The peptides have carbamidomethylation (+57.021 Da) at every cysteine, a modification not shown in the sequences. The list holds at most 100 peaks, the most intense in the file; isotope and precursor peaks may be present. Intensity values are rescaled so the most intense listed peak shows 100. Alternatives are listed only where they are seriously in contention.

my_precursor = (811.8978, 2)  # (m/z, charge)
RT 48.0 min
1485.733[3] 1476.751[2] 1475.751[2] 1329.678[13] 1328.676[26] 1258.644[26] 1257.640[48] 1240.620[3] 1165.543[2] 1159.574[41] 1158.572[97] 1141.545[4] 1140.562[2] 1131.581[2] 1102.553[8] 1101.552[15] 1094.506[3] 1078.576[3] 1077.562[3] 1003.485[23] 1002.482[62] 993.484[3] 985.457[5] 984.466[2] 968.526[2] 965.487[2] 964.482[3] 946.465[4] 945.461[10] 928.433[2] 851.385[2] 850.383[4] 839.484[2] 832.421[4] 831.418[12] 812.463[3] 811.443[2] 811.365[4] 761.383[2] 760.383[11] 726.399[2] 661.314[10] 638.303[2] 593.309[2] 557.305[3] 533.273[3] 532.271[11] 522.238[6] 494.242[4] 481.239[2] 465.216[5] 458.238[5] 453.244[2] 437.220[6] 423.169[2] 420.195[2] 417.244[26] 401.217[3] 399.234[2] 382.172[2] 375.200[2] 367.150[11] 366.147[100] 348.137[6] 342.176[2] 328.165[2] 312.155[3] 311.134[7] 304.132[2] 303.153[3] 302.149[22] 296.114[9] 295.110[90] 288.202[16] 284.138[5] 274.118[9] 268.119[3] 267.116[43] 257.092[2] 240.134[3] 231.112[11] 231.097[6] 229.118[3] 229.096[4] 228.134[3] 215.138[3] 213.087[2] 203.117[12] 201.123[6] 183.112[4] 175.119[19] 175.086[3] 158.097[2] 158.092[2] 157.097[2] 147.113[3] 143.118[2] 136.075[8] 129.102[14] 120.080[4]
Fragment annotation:
y1 +R: 175.119
y2 +L: 288.202
y3 +E: 417.244
y4 +D: 532.271
y5 +E: 661.314
y6 +V: 760.383
y7 +A: 831.418
y8 +N: 945.461
y9 +G: 1002.482
y10 +V: 1101.552
y11 +G: 1158.572
y12 +V: 1257.640
y13 +A: 1328.676
y14 +F: 1475.751
b2 +M[+15.9949]F: 295.110
b3 +A: 366.147
b4 +V: 465.216
b5 +G: 522.238
y1-17: 158.092
y3-18: 399.234
y8-17: 928.433
y9-18: 984.466
y9-17: 985.457
y11-18: 1140.562
y11-17: 1141.545
y12-17: 1240.620
b2-64: 231.112
b3-64: 302.149
b3-18: 348.137
b4-64: 401.217
b5-64: 458.238
b6-64: 557.305
a2: 267.116
a4: 437.220
a5: 494.242
int VG-28: 129.102
int VG: 157.097
int VE-28: 201.123
int AVG: 228.134
int VE: 229.118
int VGNA: 342.176
int FAVG: 375.200
imm(F): 120.080
a2 isotope: 268.119
b2 isotope: 296.114
b3-64 isotope: 303.153
b3 isotope: 367.150
y4 isotope: 533.273
y6 isotope: 761.383
y7 isotope: 832.421
y8 isotope: 946.465
y9 isotope: 1003.485
y10 isotope: 1102.553
y11 isotope: 1159.574
y12 isotope: 1258.644
y13 isotope: 1329.678
y14 isotope: 1476.751
Match: M[+15.9949]FAVGVGNAVEDELR
Probability: 0.99
Modifications: oxidation on M1 | Chemical formula: C69H111N19O24S | Calculated monoisotopic mass: 1621.7770 Da | Precursor mass error: +2.5 ppm | Share of listed intensity explained: 86% | Cleavages seen: 14 of 14 | Source protein: Matrilin-1 (MATN1, P21941) | Location: 406-420 | Species: Homo sapiens | Precursor neutral mass: 1621.781 Da

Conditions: Origin (species): Homo sapiens. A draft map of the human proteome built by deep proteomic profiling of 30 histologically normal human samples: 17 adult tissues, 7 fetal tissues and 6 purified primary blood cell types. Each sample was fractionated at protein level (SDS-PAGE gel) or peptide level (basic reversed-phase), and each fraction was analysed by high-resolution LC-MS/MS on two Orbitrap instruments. Sample details: clinical group: histologically normal; time: fetal; material: heart; extract: basic reversed-phase peptide fractionation; method: basic reversed-phase fractionation, LTQ Orbitrap Elite; fraction: 05. For digestion, trypsin was used. Which fragmentation method? HCD.